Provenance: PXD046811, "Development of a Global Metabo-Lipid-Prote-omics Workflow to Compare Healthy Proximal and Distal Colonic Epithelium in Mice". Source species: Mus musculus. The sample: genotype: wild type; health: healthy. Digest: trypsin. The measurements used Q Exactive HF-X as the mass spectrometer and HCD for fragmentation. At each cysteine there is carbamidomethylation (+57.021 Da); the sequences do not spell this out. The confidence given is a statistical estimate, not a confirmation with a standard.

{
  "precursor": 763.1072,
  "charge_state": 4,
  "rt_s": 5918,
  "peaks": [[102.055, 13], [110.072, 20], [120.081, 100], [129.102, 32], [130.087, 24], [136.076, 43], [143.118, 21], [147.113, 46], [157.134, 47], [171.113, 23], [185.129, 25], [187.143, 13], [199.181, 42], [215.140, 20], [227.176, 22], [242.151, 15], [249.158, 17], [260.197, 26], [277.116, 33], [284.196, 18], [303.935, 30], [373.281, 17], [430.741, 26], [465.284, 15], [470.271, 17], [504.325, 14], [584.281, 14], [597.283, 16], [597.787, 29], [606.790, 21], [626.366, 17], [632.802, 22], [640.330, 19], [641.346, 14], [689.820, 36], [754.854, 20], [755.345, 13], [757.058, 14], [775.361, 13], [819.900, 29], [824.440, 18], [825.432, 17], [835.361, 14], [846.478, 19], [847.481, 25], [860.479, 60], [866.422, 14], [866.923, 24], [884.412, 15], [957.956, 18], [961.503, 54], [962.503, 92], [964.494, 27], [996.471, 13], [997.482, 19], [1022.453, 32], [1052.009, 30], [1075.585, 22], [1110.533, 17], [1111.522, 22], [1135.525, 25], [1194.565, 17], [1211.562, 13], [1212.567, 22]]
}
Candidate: AVLACCSPYLFEIFNSDSDPHGVSHVK (90%)
Modifications: only the fixed ones | Molecular formula: C135H201N35O42S2 | Theoretical neutral mass: 3048.4110 Da | Matched intensity: 40% | Backbone bonds with an ion: 12 of 26 | Protein match: Influenza virus NS1A-binding protein homolog (Ivns1abp, Q920Q8) | Residues: 48-74 | Residues whose order the peaks leave open: A1-V2, A4-Y9, I13-F14, S16-D19, P20-H21, G22-V23, S24-V26
Peaks accounted for: imm(E) (102.055); imm(H) (110.072); imm(F) (120.081); y1-18 (129.102); y1-17 (130.087); imm(Y) (136.076); a2 (143.118); y1 (147.113); b2 (171.113); b3 (284.196); y8^2+ (430.741); y4 (470.271); y6 (626.366); y12^2+ (632.802); y13^2+ (689.820); y14-17^2+ (754.854); y15^2+ (819.900); y8 (860.479); y16^2+ (884.412); y17^2+ (957.956); b9 (1022.453); b10 (1135.525)